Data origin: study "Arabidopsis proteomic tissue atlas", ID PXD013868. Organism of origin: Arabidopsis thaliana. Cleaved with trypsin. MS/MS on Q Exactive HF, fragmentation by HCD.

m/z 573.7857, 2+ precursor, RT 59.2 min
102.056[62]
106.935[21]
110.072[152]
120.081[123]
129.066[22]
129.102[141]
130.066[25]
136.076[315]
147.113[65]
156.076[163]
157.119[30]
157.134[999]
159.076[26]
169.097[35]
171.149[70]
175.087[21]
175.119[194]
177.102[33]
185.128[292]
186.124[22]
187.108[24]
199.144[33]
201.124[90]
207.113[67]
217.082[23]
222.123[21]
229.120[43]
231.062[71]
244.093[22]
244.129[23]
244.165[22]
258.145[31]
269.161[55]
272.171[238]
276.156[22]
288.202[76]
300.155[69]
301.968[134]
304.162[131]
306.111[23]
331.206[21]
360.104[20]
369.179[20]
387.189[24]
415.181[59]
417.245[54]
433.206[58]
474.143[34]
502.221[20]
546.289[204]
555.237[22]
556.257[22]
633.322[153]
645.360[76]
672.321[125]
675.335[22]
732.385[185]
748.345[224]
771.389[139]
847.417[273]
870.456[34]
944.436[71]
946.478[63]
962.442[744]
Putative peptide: AIDDSVLEER, 99%
Mods: none | Molecular formula: C47H79N13O20 | Theoretical neutral mass: 1145.5564 Da | Precursor error: +0.4 ppm | Intensity explained: 55% | Cleavages seen: 8 of 9 | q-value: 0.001 | Order taken from the database: A1-I2
Fragment assignments: 175.119 y1, 304.162 y2, 433.206 y3, 546.289 y4, 645.360 y5, 732.385 y6, 847.417 y7, 962.442 y8, 185.128 b2, 300.155 b3, 415.181 b4, 944.436 y8-H2O, 157.134 a2, 387.189 a4, 169.097 internal SV-H2O, 187.108 internal SV, 201.124 internal ID-CO, 229.120 internal ID, 231.062 internal DD, 102.056 imm(E)